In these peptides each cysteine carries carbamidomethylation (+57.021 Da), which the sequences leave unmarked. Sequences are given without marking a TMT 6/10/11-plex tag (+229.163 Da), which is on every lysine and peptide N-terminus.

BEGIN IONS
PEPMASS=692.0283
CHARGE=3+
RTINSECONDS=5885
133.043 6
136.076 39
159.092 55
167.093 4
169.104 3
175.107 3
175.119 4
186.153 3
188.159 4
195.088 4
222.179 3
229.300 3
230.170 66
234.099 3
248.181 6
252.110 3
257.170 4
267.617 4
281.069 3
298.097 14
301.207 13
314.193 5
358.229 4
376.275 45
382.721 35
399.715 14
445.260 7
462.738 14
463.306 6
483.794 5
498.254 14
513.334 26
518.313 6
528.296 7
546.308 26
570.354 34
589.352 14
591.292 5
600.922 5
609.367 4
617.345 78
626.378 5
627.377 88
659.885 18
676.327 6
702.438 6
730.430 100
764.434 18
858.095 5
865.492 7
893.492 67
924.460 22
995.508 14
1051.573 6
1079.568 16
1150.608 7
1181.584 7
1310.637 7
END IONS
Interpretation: AGSTALYWACHGGHK (99%)
Formula: C87[13C]8H142N24[15N]2O24S
Calculated mass: 2073.0620 Da
Error: +0.5 ppm
Intensity explained: 90%
Protein's organism: Homo sapiens
Observed mass: 2073.063 Da
Assignments: {"imm. C(cam)": 133.043, "imm. Y": 136.076, "imm. W": 159.092, "internal-HG-CO": 167.093, "internal-HG": 195.088, "intact tag": 230.170, "internal-HGG": 252.110, "y(2)(2+)": 257.170, "internal-CH": 298.097, "b(1)": 301.207, "y(4)(2+)": 314.193, "b(2)": 358.229, "y(1)": 376.275, "y(5)(2+)": 382.721, "b(3)": 445.260, "y(6)(2+)": 462.738, "y(7)(2+)": 498.254, "y(2)": 513.334, "a(4)": 518.313, "b(4)-H2O": 528.296, "b(4)": 546.308, "y(3)": 570.354, "a(5)": 589.352, "y(8)(2+)": 591.292, "y(4)-H2O": 609.367, "b(5)": 617.345, "y(4)": 627.377, "a(6)": 702.438, "b(6)": 730.430, "y(5)": 764.434, "a(7)": 865.492, "b(7)": 893.492, "y(6)": 924.460, "y(7)": 995.508, "a(8)": 1051.573, "b(8)": 1079.568, "b(9)": 1150.608, "y(8)": 1181.584, "b(10)": 1310.637}

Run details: Sample source (organism): Homo sapiens. Conditions of this sample: material: lung tissue; clinical group: never-smoker lung adenocarcinoma without EGFR or ALK alteration; extract: tryptic peptides, high-pH reversed-phase fraction, global proteome; fraction: 12. The digest was prepared with trypsin. Instrument = Q Exactive; fragmentation = HCD.